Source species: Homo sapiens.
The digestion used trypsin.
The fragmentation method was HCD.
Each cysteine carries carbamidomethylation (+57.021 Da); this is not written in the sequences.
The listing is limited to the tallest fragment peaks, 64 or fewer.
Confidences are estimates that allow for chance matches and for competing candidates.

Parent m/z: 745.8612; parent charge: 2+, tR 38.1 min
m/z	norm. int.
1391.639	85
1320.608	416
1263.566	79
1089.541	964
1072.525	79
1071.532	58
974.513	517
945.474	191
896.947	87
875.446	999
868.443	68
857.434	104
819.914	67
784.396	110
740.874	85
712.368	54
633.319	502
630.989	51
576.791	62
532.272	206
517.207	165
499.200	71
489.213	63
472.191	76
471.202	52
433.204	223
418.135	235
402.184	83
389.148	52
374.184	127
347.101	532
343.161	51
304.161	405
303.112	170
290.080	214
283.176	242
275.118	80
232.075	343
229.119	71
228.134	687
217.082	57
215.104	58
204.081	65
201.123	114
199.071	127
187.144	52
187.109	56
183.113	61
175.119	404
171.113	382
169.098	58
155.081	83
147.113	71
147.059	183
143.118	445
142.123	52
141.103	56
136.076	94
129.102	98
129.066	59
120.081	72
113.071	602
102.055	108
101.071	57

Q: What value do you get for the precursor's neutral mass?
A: The expression (m/z − 1.00728) × 2 evaluates to 1489.708 Da.

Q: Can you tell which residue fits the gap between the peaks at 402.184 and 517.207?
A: Peak-to-peak difference 115.023; matches aspartate (D), residue mass 115.027.

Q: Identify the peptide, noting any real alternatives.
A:
1) (carb)-VAGMDVELTVEER, probability 0.99

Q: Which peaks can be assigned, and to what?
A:
- y7, 875.446
- y9, 1089.541
- y8, 974.513
- y5, 633.319
- y2, 304.161
- y1, 175.119
- y3, 433.204
- y4, 532.272
- b5, 517.207
- a4, 374.184
- immonium E, 102.055
- y7-H2O, 857.434
- b4, 402.184
- b5-H2O, 499.200
- a5, 489.213
- y9-H2O, 1071.532